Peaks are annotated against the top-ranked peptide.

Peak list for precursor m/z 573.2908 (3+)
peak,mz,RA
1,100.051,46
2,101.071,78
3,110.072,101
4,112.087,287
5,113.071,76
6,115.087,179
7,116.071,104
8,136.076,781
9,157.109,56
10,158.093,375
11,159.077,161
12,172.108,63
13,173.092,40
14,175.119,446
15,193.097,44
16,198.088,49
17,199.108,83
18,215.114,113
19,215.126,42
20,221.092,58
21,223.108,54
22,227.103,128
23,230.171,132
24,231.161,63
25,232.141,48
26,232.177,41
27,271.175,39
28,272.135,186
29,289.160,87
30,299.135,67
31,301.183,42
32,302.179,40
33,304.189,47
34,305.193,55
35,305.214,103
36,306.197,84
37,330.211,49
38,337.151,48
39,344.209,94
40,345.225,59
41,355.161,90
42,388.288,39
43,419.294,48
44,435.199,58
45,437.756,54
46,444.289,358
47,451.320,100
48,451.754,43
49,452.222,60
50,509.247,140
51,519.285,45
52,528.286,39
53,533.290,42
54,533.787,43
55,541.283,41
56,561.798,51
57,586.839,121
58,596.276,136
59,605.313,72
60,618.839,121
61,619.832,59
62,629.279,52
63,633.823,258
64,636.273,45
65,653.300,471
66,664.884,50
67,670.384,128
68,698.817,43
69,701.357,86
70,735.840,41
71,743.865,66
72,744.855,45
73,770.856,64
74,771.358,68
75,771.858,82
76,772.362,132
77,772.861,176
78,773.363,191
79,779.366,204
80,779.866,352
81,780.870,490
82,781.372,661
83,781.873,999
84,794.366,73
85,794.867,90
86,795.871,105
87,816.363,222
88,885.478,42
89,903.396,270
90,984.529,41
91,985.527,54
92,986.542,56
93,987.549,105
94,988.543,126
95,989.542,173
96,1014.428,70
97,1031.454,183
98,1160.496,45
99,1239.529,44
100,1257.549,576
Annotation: 101.071 -> immonium Q; 112.087 -> immonium R-NH3; 136.076 -> immonium Y; 157.109 -> y1-H2O; 158.093 -> y1-NH3; 175.119 -> y1; 193.097 -> internal-YG-CO; 199.108 -> internal-PE-CO; 215.114 -> y2-NH3; 221.092 -> internal-YG; 227.103 -> internal-PE; 231.161 -> b1^2; 232.141 -> y2; 271.175 -> b2-NH3^2; 272.135 -> y3-NH3; 289.160 -> y3; 305.214 -> intact tag; 337.151 -> internal-PEQ-H2O; 344.209 -> b3^2; 355.161 -> internal-PEQ; 435.199 -> y4-NH3; 451.754 -> b5^2; 452.222 -> y4; 509.247 -> y5; 533.290 -> b6^2; 533.787 -> b6^2+i; 561.798 -> b7^2; 596.276 -> y6; 605.313 -> b8^2; 629.279 -> y12^2; 633.823 -> b9^2; 636.273 -> y7-NH3; 653.300 -> y7; 670.384 -> b3-NH3; 743.865 -> b11^2; 816.363 -> y8; 885.478 -> b5-NH3; 903.396 -> y9; 1014.428 -> y10-NH3; 1031.454 -> y10; 1160.496 -> y11; 1239.529 -> y12-H2O; 1257.549 -> y12
Candidate: (+304.21)-RPEQSYGSGYGGR, probability 0.99
PTMs: a TMTpro tag on the N-terminus
Molecular formula: C67[13C]7H113N21[15N]2O24
Precursor error: +0.1 ppm
Intensity explained: 47%
Backbone bonds with an ion: 12 of 12
Protein match: Uncharacterized protein At5g39570 (At5g39570, Q9FKA5)
Residues: 139-151
Observed mass: 1716.851 Da

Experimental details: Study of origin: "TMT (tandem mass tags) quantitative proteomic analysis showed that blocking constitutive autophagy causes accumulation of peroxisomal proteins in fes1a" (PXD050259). Organism: Arabidopsis thaliana. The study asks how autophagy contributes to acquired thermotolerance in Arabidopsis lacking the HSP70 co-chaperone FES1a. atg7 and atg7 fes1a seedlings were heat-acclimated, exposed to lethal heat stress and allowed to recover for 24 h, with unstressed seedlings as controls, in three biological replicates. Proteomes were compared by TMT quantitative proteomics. Conditions of this sample: material: seedlings; medium: MS solid medium. The protein sample was treated with trypsin for digestion. Instrument and fragmentation method: Q Exactive HF, HCD.